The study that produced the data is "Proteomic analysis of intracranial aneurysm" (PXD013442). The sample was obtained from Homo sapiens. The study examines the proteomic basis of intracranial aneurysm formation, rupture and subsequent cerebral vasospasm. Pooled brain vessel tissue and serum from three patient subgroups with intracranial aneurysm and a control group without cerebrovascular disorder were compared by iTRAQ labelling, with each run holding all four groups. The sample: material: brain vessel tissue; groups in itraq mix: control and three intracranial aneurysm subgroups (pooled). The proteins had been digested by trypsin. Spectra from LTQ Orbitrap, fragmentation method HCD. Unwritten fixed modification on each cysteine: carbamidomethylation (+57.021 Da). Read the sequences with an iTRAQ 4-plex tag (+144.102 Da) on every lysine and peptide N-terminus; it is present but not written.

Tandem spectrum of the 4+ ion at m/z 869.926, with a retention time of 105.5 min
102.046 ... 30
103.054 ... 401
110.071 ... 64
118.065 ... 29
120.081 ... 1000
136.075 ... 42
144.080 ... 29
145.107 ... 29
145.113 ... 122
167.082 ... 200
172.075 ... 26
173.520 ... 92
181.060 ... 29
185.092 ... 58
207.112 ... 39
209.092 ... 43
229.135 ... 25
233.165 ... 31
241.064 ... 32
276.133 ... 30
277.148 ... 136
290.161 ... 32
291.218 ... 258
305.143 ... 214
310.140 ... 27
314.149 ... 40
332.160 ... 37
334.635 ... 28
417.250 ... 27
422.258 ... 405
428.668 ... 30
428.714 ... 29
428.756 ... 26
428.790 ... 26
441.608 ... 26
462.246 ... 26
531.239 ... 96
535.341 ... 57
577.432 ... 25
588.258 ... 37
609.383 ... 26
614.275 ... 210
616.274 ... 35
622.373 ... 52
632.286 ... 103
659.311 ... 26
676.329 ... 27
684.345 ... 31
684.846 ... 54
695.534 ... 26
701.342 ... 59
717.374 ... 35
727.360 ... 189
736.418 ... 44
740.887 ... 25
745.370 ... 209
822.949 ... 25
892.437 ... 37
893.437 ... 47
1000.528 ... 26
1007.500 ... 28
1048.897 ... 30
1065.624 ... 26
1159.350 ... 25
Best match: CPETLFQPSFIGMESAGIHETTYNSIMK 90%
Modified residues: only the fixed ones | Molecular formula: C148[13C]6H238N36[15N]2O47S3 | Explained intensity: 67% | Neutral mass: 3475.675 Da
Fragment ions:
ion	m/z
imm(H)	110.071
imm(F)	120.081
imm(Y)	136.075
PS-18 internal	167.082
PS internal	185.092
a1	277.148
y1	291.218
b1	305.143
PSF-18 internal	314.149
PSF internal	332.160
y2	422.258
b3	531.239
y3	535.341
b4-18	614.275
y4	622.373
b4	632.286
y10^2	684.345
a5	717.374
b5-18	727.360
y5	736.418
y11^2	740.887
b5	745.370
b6	892.437
y7	1000.528